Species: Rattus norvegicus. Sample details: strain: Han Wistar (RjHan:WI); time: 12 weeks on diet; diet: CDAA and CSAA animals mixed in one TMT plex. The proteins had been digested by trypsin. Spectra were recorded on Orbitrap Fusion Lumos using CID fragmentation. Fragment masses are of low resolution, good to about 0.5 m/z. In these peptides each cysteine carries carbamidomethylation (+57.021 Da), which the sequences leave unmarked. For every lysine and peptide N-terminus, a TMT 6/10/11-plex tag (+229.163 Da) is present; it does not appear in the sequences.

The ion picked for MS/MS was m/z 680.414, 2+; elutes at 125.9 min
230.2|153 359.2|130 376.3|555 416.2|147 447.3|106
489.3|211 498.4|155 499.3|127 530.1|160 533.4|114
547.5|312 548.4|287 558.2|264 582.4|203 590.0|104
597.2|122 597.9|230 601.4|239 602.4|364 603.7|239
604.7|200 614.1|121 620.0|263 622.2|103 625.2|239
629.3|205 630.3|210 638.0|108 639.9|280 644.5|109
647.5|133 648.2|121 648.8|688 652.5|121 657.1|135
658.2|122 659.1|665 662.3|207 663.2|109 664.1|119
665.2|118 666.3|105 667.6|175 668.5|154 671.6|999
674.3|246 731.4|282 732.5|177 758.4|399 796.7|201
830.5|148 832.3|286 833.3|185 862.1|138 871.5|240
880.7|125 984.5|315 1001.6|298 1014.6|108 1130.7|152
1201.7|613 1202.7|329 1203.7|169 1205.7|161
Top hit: EGNVELLK, probability 0.99
Modifications: only the fixed ones; Theoretical neutral mass: 1358.8175 Da; Bonds covered: 7 of 7; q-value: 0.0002; Protein match: Mitochondrial ribosomal protein S35 (Mrps35, A0ABK0LF84); Protein positions: 97-104; Species: Rattus norvegicus; Residues whose order the peaks leave open: none
Matched peaks:
230.2|153(?) 359.2|130(b(1)) 376.3|555(y(1)) 416.2|147(b(2)) 447.3|106(?)
489.3|211(y(2)) 498.4|155(?) 499.3|127(?) 530.1|160(?) 533.4|114(?)
547.5|312(?) 548.4|287(?) 558.2|264(?) 582.4|203(?) 590.0|104(?)
597.2|122(?) 597.9|230(?) 601.4|239(?) 602.4|364(y(3)) 603.7|239(?)
604.7|200(?) 614.1|121(?) 620.0|263(?) 622.2|103(?) 625.2|239(?)
629.3|205(b(4)) 630.3|210(?) 638.0|108(?) 639.9|280(?) 644.5|109(?)
647.5|133(?) 648.2|121(?) 648.8|688(?) 652.5|121(?) 657.1|135(?)
658.2|122(?) 659.1|665(?) 662.3|207(?) 663.2|109(?) 664.1|119(?)
665.2|118(?) 666.3|105(?) 667.6|175(?) 668.5|154(?) 671.6|999(parent-H2O(2+))
674.3|246(?) 731.4|282(y(4)) 732.5|177(?) 758.4|399(b(5)) 796.7|201(?)
830.5|148(y(5)) 832.3|286(?) 833.3|185(?) 862.1|138(?) 871.5|240(b(6))
880.7|125(?) 984.5|315(b(7)) 1001.6|298(y(7)) 1014.6|108(?) 1130.7|152(?)
1201.7|613(?) 1202.7|329(?) 1203.7|169(?) 1205.7|161(?)